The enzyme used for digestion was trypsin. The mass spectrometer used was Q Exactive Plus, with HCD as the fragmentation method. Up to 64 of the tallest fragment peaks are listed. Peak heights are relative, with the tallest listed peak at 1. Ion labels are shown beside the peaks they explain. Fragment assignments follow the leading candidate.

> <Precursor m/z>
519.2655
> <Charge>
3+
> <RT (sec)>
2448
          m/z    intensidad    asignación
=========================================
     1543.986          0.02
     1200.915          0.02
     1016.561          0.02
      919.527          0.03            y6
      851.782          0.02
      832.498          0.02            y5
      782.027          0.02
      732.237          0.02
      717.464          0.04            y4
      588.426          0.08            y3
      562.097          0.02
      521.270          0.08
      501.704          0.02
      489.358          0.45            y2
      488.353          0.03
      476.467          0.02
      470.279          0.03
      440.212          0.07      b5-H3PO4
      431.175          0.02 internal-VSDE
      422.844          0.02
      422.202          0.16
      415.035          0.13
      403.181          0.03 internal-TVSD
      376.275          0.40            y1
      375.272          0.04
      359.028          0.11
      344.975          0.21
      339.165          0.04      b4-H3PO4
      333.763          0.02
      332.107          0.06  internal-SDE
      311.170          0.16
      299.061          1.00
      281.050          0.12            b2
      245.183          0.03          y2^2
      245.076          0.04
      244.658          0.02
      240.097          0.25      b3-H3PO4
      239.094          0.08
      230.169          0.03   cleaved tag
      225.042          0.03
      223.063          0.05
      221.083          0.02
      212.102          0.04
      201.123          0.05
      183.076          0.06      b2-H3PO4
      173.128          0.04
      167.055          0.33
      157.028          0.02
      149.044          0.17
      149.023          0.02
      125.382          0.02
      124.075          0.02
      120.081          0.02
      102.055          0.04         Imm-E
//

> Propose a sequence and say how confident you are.
1) [Acetyl]-AS[Phospho]GVTVSDEVIK[TMT6plex] [98%]